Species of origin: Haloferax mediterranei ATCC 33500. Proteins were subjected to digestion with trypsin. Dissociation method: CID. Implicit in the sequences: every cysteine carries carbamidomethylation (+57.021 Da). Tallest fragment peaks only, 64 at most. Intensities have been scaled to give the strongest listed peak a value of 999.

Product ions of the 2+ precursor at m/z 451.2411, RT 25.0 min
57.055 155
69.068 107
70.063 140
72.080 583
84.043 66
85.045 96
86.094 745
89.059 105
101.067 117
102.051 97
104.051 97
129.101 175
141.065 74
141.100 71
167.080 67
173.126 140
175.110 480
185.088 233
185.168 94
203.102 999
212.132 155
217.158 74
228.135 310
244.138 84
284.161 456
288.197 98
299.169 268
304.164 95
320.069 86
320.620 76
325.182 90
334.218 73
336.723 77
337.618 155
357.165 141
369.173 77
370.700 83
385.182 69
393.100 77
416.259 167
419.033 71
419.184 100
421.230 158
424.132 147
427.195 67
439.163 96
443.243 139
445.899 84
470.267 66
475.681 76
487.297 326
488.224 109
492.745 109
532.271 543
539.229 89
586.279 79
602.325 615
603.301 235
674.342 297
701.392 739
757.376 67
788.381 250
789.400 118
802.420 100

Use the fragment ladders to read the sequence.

Precursor at m/z 451.2411 and 2+, hence neutral mass 900.468 Da.

From a start of water plus a proton (19.018), the y ions read from the C-terminal end:
y2 304.164: +285.146 = tentatively E + R, or V + W, order unknown
y3 419.184: +115.020 = D
y4 532.271: +113.087 = L/I
y5 603.301: +71.030 = A
y6 674.342: +71.041 = A
y7 788.381: +114.039 = N
Remaining mass between the last y ion and MH+: 113.09 = L/I

The b-ion series, read from the N-terminus, with a start of 1.007 (one proton):
b2 228.135: +227.128 = tentatively A + R, or L/I + N, or Q + V, order unknown
b3 299.169: +71.034 = A

Result: LNAALD[gap 285.146], incomplete where a mass is shown. Mass does not tell L from I, so L stands for either.

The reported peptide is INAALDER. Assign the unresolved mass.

285.146: ER, 285.144 by calculation
Its calculated mass is 900.466 Da, and the precursor gives 900.468.

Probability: 0.99
Labelled peaks: 84.04 (immonium E-H2O); 86.09 (immonium L/I); 228.14 (b2+); 299.17 (b3+); 304.16 (y2+); 419.18 (y3+); 532.27 (y4+); 586.28 (y5-NH3+); 603.30 (y5+); 674.34 (y6+); 788.38 (y7+)